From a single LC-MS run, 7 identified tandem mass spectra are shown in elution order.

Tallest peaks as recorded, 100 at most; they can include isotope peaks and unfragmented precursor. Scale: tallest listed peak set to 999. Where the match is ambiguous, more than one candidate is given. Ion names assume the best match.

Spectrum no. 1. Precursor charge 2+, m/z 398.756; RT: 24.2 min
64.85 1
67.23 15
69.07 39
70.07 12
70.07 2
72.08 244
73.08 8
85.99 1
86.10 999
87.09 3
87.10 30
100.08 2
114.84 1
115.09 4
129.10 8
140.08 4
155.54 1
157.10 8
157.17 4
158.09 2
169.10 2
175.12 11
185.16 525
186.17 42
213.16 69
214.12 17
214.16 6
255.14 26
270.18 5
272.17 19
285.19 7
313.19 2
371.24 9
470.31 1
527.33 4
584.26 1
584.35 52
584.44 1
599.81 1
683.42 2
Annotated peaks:
* 175.12 = y1
* 272.17 = y2
* 371.24 = y3
* 470.31 = y4
* 527.33 = y5
* 584.35 = y6
* 683.42 = y7
* 213.16 = b2
* 270.18 = b3
* 158.09 = y1-NH3
* 255.14 = y2-NH3
* 185.16 = a2
* 129.10 = int VG-CO
* 157.10 = int VG
* 214.12 = int VGG
* 313.19 = int VGGV
* 70.07 = P immonium
* 72.08 = V immonium
* 86.10 = L/I immonium
* 73.08 = V immonium isotope
* 87.10 = L/I immonium isotope
* 186.17 = a2 isotope
* 214.16 = b2 isotope
First choice: IVGGVVPR 90%
Chemical formula: C36H65N11O9; Theoretical neutral mass: 795.4967 Da; Share of listed intensity explained: 96%; Cleavages seen: 7 of 7

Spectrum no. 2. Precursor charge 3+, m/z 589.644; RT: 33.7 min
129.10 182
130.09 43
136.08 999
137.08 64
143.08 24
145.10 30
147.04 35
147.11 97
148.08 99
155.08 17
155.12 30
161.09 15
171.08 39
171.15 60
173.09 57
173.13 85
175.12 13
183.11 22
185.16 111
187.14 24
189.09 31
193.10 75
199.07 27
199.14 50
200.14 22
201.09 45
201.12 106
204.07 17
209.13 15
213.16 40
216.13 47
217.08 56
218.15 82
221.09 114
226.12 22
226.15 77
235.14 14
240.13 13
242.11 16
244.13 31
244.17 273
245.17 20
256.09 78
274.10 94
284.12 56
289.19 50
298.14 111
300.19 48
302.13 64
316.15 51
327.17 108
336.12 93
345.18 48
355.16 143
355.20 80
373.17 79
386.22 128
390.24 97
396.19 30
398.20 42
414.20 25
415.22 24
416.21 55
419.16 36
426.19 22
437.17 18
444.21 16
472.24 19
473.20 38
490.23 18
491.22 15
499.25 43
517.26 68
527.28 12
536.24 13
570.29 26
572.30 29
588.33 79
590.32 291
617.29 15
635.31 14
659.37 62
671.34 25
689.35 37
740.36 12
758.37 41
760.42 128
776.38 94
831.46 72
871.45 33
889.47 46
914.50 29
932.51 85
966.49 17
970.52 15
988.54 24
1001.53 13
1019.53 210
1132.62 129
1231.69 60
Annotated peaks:
* 147.11 = y1
* 244.17 = y2
* 659.37 = y6
* 760.42 = y7
* 831.46 = y8
* 932.51 = y9
* 1019.53 = y10
* 1132.62 = y11
* 1231.69 = y12
* 221.09 = b2
* 336.12 = b3
* 437.17 = b4
* 536.24 = b5
* 635.31 = b6
* 129.10 = y1-H2O
* 130.09 = y1-NH3
* 226.15 = y2-H2O
* 355.20 = y3-H2O
* 914.50 = y9-H2O
* 1001.53 = y10-H2O
* 419.16 = b4-H2O
* 617.29 = b6-H2O
* 689.35 = b14-NH3^2
* 193.10 = a2
* 145.10 = int TA-CO
* 155.08 = int TA-H2O
* 161.09 = int ST-CO
* 171.08 = int ST-H2O
* 171.15 = int VV-CO
* 173.09 = int TA
* 173.13 = int TV-CO
* 183.11 = int TV-H2O
* 185.16 = int VL-CO
* 189.09 = int ST
* 199.07 = int DT-H2O
* 199.14 = int VV
* 201.12 = int TV
* 213.16 = int VL
* 216.13 = int SK
* 217.08 = int DT
* 226.12 = int ATA-H2O
* 244.13 = int ATA
* 256.09 = int GDT-H2O
* 274.10 = int GDT
* 298.14 = int DTV-H2O
* 300.19 = int TVV
* 316.15 = int DTV
* 327.17 = int SKE-H2O
* 345.18 = int SKE
* 373.17 = int GDTV
* 415.22 = int DTVV
* 416.21 = int ASKE
* 136.08 = Y immonium
* 137.08 = Y immonium isotope
* 245.17 = y2 isotope
First choice: YGDTVVLSTATASKEPK 99%
Chemical formula: C77H127N19O28; Theoretical neutral mass: 1765.9098 Da; Share of listed intensity explained: 69%; Cleavages seen: 12 of 16

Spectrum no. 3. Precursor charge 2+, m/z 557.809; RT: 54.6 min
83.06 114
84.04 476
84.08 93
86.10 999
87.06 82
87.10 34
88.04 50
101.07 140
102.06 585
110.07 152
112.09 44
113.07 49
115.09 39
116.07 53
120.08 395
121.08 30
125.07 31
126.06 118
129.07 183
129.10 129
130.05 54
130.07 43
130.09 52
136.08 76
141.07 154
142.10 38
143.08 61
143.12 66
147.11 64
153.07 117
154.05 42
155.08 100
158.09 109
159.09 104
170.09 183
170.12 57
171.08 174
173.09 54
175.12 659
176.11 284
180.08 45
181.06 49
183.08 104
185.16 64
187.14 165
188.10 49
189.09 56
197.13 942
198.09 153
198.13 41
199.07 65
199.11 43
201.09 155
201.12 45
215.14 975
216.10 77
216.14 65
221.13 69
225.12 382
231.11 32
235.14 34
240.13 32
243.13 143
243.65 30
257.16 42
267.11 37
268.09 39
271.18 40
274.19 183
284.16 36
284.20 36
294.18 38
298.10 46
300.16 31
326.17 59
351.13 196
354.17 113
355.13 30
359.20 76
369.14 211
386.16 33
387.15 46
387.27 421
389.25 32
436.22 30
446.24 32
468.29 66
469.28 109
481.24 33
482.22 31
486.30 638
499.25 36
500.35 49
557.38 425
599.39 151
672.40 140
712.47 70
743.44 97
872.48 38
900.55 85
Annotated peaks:
* 175.12 = y1
* 274.19 = y2
* 387.27 = y3
* 500.35 = y4
* 672.40 = y6
* 743.44 = y7
* 872.48 = y8
* 243.13 = b2
* 158.09 = y1-NH3
* 257.16 = y2-NH3
* 225.12 = b2-H2O
* 354.17 = b3-H2O
* 102.06 = a1
* 215.14 = a2
* 284.20 = int GII
* 84.04 = E-H2O immonium
* 86.10 = L/I immonium
* 88.04 = D immonium
* 112.09 = R-NH3 immonium
* 87.10 = L/I immonium isotope
* 216.14 = a2 isotope
First choice: ELEADGIIVR 99%
Chemical formula: C48H83N13O17; Theoretical neutral mass: 1113.6030 Da; Share of listed intensity explained: 41%; Cleavages seen: 7 of 9
Probable second peptide in the scan: QSSTLIPTLR (2+, m/z 558.32): b2 216.10, y3 389.25, y4 486.30, y5 599.39, y6 712.47, y8 900.55

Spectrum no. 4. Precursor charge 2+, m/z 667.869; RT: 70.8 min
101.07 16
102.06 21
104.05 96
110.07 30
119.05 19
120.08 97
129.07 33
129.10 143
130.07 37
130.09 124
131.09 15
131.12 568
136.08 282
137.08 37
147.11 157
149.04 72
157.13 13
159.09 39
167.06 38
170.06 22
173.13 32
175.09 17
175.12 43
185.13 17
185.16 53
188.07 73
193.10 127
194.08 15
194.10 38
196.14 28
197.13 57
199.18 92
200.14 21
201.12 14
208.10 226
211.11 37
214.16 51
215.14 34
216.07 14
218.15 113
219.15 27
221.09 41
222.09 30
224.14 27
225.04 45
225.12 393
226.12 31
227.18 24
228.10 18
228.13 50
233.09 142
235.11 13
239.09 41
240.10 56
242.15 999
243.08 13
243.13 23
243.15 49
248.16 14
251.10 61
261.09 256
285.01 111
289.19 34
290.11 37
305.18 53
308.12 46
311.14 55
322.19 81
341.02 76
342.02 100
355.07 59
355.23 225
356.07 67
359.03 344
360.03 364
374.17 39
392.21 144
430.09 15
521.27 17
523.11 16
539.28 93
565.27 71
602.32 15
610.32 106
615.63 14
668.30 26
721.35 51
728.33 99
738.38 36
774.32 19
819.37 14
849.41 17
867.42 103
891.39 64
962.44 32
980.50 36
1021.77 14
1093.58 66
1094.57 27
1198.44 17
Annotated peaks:
* 147.11 = y1
* 248.16 = y2
* 305.18 = y3
* 392.21 = y4
* 539.28 = y5
* 610.32 = y6
* 738.38 = y7
* 867.42 = y8
* 980.50 = y9
* 1093.58 = y10
* 242.15 = b2
* 355.23 = b3
* 129.10 = y1-H2O
* 130.09 = y1-NH3
* 521.27 = y5-H2O
* 721.35 = y7-NH3
* 849.41 = y8-H2O
* 602.32 = y11-H2O^2
* 224.14 = b2-H2O
* 225.12 = b2-NH3
* 214.16 = a2
* 101.07 = Q immonium
* 102.06 = E immonium
* 120.08 = F immonium
* 131.09 = y1-NH3 isotope
* 226.12 = b2-NH3 isotope
* 243.15 = b2 isotope
First choice: LQLIEQAFSGTK 99%
Chemical formula: C60H99N15O19; Theoretical neutral mass: 1333.7242 Da; Share of listed intensity explained: 38%; Cleavages seen: 10 of 11

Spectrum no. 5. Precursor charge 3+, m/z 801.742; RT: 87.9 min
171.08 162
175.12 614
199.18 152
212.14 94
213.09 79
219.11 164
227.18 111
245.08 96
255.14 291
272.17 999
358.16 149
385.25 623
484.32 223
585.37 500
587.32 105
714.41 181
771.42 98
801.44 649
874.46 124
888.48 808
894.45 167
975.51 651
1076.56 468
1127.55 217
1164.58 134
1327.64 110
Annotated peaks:
* 175.12 = y1
* 272.17 = y2
* 385.25 = y3
* 484.32 = y4
* 585.37 = y5
* 714.41 = y6
* 888.48 = y8
* 975.51 = y9
* 1076.56 = y10
* 255.14 = y2-NH3
* 199.18 = int LL-CO
* 227.18 = int LL
* 245.08 = int DE
* 358.16 = int DEL
First choice: YMKDELLLAYSTSSSETVLPR 90%
Chemical formula: C106H171N25O36S; Theoretical neutral mass: 2402.2039 Da; Share of listed intensity explained: 74%; Cleavages seen: 9 of 20

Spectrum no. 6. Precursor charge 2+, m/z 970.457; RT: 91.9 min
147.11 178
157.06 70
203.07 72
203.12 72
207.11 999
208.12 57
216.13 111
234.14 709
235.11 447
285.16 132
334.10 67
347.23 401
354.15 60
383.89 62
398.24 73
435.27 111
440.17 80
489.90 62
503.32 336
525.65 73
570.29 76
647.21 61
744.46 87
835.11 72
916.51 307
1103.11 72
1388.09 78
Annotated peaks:
* 147.11 = y1
* 234.14 = y2
* 347.23 = y3
* 503.32 = y5
* 744.46 = y7
* 916.51 = y9
* 235.11 = b2
* 216.13 = y2-H2O
* 207.11 = a2
* 203.07 = int DS
* 285.16 = int QGV
* 334.10 = int MDS
* 208.12 = a2 isotope
First choice: SFMDSNGDGIGDIQGVISK 90%
Chemical formula: C81H130N22O31S; Theoretical neutral mass: 1938.8993 Da; Share of listed intensity explained: 79%; Cleavages seen: 7 of 18

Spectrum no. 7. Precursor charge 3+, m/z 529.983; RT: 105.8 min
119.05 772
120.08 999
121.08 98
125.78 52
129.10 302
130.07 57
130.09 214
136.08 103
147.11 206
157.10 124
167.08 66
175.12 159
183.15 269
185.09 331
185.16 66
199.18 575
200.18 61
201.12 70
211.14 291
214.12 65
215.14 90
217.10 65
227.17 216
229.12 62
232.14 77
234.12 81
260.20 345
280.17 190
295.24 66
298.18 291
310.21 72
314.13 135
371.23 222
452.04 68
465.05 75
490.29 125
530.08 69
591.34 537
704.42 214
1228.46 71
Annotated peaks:
* 147.11 = y1
* 260.20 = y2
* 490.29 = y4
* 591.34 = y5
* 704.42 = y6
* 227.17 = b2
* 129.10 = y1-H2O
* 130.09 = y1-NH3
* 371.23 = y3-H2O
* 199.18 = a2
* 157.10 = int SP-CO
* 167.08 = int SP-H2O
* 183.15 = int PL-CO
* 185.09 = int SP
* 201.12 = int LS
* 211.14 = int PL
* 214.12 = int VN
* 215.14 = int LT
* 280.17 = int LSP-H2O
* 298.18 = int LSP
* 310.21 = int PLV
* 120.08 = F immonium
* 121.08 = F immonium isotope
* 200.18 = a2 isotope
First choice: LLSPLVNFLTTELK 90%
Chemical formula: C75H126N16O21; Theoretical neutral mass: 1586.9283 Da; Share of listed intensity explained: 75%; Cleavages seen: 6 of 13

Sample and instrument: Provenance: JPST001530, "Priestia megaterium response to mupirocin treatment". The sample was obtained from Priestia megaterium NBRC 15308 = ATCC 14581. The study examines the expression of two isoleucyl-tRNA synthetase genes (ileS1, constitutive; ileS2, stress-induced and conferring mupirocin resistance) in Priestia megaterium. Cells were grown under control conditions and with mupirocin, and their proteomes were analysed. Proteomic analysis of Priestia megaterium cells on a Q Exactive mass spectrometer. Sample details: strain: NBRC 15308 (ATCC 14581). Protein cleavage by trypsin. The experiment used Q Exactive as its mass spectrometer.